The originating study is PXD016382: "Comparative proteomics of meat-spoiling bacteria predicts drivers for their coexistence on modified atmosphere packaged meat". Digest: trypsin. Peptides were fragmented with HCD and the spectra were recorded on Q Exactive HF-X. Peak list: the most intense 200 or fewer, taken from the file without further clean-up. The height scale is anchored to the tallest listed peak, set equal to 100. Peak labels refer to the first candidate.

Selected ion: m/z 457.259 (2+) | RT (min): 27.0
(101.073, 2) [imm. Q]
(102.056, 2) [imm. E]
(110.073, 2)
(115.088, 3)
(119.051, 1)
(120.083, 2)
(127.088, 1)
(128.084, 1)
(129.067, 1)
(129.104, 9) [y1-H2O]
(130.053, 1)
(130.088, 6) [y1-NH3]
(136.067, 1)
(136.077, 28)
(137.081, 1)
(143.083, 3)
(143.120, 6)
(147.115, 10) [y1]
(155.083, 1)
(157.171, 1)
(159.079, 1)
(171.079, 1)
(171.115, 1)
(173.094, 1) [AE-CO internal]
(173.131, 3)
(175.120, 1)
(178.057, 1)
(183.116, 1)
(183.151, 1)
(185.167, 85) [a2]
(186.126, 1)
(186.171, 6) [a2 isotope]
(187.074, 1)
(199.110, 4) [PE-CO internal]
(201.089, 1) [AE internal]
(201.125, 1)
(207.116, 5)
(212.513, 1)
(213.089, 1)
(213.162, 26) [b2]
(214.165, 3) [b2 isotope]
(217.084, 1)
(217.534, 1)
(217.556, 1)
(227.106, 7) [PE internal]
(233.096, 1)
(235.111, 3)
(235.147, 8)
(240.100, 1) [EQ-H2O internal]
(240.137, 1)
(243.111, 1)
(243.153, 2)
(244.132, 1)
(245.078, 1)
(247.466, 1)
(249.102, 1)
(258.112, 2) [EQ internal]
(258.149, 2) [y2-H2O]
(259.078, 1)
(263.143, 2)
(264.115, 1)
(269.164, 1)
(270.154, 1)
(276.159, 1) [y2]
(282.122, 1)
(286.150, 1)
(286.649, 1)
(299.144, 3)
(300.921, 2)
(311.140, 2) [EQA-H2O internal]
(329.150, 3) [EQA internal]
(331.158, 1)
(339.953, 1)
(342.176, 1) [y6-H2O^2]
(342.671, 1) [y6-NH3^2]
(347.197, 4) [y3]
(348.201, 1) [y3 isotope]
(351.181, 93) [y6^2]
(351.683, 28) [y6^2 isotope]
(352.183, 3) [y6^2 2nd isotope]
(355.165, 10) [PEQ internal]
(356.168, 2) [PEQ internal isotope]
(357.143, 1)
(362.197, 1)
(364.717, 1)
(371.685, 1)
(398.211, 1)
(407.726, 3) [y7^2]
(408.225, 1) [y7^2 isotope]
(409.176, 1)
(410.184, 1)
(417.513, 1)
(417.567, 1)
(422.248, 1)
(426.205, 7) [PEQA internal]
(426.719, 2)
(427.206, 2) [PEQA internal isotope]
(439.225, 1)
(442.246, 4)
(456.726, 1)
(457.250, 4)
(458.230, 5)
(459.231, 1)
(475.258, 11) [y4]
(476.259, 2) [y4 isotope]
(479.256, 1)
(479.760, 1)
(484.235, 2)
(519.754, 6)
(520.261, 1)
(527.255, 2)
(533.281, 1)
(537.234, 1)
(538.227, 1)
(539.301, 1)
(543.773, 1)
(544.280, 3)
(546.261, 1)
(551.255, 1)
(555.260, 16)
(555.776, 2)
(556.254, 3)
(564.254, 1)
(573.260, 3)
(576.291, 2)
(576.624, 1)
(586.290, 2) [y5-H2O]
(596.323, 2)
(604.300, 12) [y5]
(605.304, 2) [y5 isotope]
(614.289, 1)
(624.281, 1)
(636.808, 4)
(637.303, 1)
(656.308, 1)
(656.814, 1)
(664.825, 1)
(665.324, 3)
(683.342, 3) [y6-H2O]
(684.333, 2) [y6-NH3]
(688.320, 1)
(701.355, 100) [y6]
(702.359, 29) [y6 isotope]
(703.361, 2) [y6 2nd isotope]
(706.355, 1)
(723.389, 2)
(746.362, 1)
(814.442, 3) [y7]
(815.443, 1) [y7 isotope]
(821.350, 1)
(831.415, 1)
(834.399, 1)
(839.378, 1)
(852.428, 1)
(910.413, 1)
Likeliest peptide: VLPEQAEK - 99%
Modified residues: none
Formula: C40H68N10O14
Matched intensity: 71%
Residues the ladder does not order: none